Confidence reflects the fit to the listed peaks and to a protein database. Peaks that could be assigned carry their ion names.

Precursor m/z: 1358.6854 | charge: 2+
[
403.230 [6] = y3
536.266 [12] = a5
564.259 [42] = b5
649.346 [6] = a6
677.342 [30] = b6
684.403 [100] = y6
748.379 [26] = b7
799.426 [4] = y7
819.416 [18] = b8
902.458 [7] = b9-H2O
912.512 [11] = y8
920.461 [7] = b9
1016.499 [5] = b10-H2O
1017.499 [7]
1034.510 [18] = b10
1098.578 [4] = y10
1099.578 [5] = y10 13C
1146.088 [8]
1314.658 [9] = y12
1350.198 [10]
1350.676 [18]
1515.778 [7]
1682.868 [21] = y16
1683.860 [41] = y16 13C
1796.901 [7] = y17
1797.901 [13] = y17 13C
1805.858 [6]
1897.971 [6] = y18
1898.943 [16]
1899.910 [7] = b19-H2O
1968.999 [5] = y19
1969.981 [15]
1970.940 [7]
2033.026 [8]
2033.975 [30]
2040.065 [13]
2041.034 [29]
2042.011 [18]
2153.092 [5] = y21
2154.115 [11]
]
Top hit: [-17.0265]-QIAMHIAATNPASLSEADLDPALVER - probable
Modifications: cyclisation to pyroglutamate on the N-terminus
Molecular formula: C117H190N32O40S
Precursor error: +0.9 ppm
Cleavages seen: 12 of 25
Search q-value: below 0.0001
Species: Paracoccus denitrificans
Observed mass: 2715.356 Da

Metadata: The material is from Paracoccus denitrificans SD1. Experimental condition: material: cells. The proteins underwent trypsin digestion. These are HCD spectra acquired on Orbitrap Exploris 480.